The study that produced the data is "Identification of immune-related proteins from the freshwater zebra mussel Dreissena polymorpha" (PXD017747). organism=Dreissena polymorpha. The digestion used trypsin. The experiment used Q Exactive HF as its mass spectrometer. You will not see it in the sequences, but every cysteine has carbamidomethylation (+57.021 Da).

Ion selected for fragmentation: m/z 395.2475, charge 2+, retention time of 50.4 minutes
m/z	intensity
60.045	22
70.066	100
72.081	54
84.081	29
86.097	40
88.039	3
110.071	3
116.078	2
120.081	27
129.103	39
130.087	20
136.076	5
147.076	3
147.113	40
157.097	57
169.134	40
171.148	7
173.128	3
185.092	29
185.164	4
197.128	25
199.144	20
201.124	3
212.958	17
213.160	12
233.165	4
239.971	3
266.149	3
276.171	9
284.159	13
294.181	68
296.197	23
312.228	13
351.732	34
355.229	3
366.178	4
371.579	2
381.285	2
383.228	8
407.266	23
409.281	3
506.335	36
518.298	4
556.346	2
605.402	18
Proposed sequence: SPVVIFK
Match confidence: 99%
Error: +1.0 ppm
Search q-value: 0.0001
Neutral mass: 788.480 Da
Order not shown by the fragments: none
Explained peaks:
* 147.113 = y1
* 294.181 = y2
* 407.266 = y3
* 506.335 = y4
* 605.402 = y5
* 351.732 = y6^2+
* 185.092 = b2
* 284.159 = b3
* 383.228 = b4
* 129.103 = y1-H2O
* 130.087 = y1-NH3
* 276.171 = y2-H2O
* 266.149 = b3-H2O
* 60.045 = a1
* 157.097 = a2
* 169.134 = internal-PV-CO
* 171.148 = internal-VV-CO
* 185.164 = internal-VI-CO
* 197.128 = internal-PV
* 199.144 = internal-VV
* 213.160 = internal-VI
* 296.197 = internal-PVV
* 312.228 = internal-VVI
* 409.281 = internal-PVVI
* 556.346 = internal-PVVIF
* 70.066 = Imm-P
* 72.081 = Imm-V
* 84.081 = Imm-K-NH3
* 86.097 = Imm-L/I
* 120.081 = Imm-F